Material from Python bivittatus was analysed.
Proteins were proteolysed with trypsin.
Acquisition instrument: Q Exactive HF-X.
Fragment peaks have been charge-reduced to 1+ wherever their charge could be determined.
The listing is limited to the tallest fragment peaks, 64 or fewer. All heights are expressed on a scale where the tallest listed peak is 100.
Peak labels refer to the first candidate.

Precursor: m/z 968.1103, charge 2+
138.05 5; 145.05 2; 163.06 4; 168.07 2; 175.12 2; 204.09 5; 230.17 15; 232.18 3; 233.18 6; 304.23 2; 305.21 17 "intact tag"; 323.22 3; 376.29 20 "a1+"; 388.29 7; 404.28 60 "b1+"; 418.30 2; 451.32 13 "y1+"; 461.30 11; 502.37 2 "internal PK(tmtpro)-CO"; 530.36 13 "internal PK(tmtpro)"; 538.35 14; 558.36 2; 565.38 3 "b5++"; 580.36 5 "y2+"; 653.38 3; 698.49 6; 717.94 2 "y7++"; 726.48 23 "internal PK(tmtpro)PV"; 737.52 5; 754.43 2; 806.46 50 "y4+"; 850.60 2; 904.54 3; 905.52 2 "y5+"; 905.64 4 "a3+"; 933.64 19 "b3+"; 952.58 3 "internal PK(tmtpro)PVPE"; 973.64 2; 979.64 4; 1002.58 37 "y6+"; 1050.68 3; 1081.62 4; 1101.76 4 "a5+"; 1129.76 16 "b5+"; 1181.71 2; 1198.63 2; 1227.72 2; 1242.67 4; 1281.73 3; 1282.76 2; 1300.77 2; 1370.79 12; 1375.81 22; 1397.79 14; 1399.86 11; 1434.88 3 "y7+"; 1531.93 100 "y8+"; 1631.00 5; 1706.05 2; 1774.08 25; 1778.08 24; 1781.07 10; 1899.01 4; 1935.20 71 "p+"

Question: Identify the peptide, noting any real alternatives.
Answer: (tmtpro)-VPK(tmtpro)PVPEEK(tmtpro)
ID confidence: 99%

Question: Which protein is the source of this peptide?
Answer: Titin (TTN, A0A9F5I8Y1), residues 8978 to 8986.

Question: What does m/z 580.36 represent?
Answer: The peak at m/z 580.36 is the ion y2+, which here means the last 2 residues (EK), charge 1+.